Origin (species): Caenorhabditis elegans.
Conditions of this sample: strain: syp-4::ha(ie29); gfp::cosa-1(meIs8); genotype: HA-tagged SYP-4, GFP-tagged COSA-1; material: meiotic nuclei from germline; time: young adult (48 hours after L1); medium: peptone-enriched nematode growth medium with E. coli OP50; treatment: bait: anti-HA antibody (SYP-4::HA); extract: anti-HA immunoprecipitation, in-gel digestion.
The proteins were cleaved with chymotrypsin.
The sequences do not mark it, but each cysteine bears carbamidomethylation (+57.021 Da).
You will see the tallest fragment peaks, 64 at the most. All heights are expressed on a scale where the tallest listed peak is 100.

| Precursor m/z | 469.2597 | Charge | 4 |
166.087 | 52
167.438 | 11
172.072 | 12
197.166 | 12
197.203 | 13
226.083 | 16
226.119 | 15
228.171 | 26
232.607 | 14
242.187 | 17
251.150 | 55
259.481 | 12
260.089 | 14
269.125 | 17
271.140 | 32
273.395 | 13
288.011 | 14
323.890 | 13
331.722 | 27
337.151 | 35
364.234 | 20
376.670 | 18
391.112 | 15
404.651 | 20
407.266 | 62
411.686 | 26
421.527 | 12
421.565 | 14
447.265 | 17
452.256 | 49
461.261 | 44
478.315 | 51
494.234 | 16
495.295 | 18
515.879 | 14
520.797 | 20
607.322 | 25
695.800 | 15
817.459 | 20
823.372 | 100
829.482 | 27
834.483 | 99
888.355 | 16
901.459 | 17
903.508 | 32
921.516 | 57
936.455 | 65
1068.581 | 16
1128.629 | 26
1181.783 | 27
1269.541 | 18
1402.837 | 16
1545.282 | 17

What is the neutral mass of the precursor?
Neutral mass: 1873.010 Da; formula: (m/z − 1.00728) × 4.

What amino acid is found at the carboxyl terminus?
Phenylalanine, written F.

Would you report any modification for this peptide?
Negative.

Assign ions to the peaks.
* 166.087 = y1
* 407.266 = y3
* 228.171 = b2
* 478.315 = b4
* 331.722 = b6(2+)
* 834.483 = b8
* 921.516 = b9
* 461.261 = b9(2+)
* 1068.581 = b10
* 817.459 = b8-NH3
* 903.508 = b9-H2O
* 452.256 = b9-H2O(2+)
* 260.089 = internal GDS
* 271.140 = internal NGV
* 364.234 = internal IHI

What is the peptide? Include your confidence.
KVIHIAGDSFENGVKLF 99%

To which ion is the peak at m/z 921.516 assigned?
It is b9 at m/z 921.516: the first 9 residues (KVIHIAGDS), charge 1+.

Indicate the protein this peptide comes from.
Uncharacterized protein Y92H12BR.3 (Y92H12BR.3, Q9BPN8), residues 291 to 307.

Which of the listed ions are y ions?
y1 and y3.